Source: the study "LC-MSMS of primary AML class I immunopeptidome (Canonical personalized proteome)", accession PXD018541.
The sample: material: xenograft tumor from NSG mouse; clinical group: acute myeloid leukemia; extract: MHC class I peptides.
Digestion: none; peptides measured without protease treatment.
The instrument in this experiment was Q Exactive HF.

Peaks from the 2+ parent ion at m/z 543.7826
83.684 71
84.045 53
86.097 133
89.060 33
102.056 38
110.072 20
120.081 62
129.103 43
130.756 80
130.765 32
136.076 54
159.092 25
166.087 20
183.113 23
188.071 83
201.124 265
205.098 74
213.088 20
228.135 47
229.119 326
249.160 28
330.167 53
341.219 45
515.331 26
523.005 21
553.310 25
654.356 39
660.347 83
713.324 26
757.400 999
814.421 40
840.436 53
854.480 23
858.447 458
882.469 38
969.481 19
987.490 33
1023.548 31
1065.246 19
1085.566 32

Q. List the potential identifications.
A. VETPGRELW
Conf.: 99%

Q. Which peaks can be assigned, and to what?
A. y1 205.10, y5 660.35, y6 757.40, y7 858.45, y8 987.49, b2 229.12, b3 330.17, b8 882.47, y7-H2O 840.44, y8-H2O 969.48, a2 201.12, a8 854.48, int(PGREL) 553.31, imm(E-H2O) 84.05, imm(L/I) 86.10, imm(E) 102.06, imm(W) 159.09